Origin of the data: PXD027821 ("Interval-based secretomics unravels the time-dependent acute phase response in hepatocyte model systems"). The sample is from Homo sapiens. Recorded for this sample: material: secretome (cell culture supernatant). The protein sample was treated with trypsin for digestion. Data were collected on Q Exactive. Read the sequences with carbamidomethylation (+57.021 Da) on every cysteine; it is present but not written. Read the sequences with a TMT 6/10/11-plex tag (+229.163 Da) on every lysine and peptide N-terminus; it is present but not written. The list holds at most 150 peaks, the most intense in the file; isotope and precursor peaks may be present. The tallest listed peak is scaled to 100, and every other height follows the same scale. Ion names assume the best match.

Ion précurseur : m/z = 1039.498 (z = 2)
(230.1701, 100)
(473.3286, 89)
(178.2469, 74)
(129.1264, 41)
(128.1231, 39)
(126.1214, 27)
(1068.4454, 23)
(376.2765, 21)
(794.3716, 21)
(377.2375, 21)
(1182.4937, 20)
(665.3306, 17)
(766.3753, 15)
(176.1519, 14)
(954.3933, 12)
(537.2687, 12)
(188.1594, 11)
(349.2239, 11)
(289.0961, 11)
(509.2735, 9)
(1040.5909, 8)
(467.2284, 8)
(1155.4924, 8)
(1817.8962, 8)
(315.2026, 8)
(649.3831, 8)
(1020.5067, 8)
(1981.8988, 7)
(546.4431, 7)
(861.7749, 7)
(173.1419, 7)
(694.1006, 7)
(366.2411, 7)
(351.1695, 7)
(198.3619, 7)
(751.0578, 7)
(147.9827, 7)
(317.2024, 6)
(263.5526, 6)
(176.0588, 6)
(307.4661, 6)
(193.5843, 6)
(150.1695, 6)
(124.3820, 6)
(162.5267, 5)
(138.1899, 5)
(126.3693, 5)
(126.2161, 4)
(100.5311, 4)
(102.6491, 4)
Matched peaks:
| m/z | ion |
|---|---|
| 126.12 | reporter ion |
| 128.12 | reporter ion |
| 129.13 | reporter ion |
| 230.17 | whole tag |
| 376.28 | y1 |
| 377.24 | b1 |
| 473.33 | y2 |
| 509.27 | a2 |
| 537.27 | b2 |
| 665.33 | b3 |
| 766.38 | a4 |
| 794.37 | b4 |
| 954.39 | b5 |
| 1068.45 | b6 |
| 1182.49 | b7 |
Ranking: {"FCQECNNM(+15.99)LYPK": "99%"}
Mods: oxidation on M8 | Formula: C84[13C]8H142N20[15N]2O26S3 | Calculated monoisotopic mass: 2076.9837 Da | Cleavages seen: 9 of 11 | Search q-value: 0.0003 | Order not shown by the fragments: M8-Y10